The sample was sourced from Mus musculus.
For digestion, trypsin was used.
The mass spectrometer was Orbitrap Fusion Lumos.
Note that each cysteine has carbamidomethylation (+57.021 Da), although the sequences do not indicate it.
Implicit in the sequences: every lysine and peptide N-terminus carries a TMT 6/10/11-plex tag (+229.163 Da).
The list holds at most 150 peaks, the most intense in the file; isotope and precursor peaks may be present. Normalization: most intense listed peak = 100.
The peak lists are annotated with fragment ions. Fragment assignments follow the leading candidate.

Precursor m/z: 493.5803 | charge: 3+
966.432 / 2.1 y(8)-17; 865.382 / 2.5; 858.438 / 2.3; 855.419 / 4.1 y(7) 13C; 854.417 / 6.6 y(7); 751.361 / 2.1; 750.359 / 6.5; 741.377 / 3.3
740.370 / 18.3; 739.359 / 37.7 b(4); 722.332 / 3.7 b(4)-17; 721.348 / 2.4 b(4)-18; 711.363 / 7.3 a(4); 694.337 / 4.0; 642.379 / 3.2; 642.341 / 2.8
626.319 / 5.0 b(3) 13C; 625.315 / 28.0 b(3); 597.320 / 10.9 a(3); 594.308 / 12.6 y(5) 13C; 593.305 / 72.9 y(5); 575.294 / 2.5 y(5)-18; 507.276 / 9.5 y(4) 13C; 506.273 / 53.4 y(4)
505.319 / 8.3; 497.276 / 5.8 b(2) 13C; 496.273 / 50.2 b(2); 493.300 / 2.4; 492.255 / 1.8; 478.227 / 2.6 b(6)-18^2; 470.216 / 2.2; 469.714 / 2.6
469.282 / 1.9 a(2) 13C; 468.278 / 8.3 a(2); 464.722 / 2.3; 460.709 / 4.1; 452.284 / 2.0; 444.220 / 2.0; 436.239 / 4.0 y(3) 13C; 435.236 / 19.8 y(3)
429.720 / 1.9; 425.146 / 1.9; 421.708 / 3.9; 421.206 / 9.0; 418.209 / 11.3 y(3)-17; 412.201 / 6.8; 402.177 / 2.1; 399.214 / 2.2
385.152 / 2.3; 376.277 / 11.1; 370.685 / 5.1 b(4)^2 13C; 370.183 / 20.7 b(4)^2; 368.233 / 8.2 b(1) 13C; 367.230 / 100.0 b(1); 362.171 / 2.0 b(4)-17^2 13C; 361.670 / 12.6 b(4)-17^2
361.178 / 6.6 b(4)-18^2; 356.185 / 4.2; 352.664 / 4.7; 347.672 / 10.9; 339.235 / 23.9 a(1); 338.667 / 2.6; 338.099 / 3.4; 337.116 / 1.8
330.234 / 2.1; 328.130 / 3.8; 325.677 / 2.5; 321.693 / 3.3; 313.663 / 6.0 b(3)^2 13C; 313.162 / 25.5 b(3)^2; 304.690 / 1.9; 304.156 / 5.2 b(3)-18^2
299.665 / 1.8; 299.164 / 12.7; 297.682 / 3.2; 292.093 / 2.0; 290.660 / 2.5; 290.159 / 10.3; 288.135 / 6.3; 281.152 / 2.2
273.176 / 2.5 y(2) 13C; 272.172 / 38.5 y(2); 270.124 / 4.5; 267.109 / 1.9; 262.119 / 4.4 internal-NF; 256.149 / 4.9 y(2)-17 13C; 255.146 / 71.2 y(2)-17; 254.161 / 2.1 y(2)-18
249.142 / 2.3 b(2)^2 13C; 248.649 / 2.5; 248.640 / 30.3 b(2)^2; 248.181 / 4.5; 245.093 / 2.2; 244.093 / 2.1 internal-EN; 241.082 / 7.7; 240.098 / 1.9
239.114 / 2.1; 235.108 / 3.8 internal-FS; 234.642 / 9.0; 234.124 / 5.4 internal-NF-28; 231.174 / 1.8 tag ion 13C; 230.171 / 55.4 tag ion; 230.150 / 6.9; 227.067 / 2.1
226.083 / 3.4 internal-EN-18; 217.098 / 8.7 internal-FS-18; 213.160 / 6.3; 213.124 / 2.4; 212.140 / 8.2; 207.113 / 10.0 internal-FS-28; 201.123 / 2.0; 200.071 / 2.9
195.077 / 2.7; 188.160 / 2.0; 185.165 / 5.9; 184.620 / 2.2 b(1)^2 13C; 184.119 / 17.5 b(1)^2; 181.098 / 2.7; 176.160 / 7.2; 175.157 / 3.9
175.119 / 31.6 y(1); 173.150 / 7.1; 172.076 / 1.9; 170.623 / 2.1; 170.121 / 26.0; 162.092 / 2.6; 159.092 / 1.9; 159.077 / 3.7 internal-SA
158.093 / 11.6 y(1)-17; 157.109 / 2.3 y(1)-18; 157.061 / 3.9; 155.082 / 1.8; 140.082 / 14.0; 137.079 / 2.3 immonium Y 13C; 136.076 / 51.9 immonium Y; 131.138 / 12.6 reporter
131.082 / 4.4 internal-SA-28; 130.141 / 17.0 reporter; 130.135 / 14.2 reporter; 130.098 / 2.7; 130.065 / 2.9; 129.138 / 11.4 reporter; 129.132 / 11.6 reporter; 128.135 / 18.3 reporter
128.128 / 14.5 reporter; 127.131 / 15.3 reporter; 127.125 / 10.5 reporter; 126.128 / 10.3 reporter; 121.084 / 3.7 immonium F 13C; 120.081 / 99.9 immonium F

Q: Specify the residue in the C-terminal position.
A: Arginine [R].

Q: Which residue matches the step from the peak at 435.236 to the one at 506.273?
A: The residue mass of alanine (A) is 71.037, which matches the gap of 71.037.

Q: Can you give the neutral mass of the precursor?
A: 1477.719 Da, where the mass equals 3 times (m/z − 1.00728).

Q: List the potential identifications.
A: HEENFSAYPR
How sure: 99%

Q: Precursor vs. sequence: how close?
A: By calculation the m/z is 493.5790, which means an error of +2.6 ppm.

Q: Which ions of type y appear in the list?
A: y1, y2, y3, y4, y5 and y7.

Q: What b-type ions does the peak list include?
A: b1, b2, b3 and b4.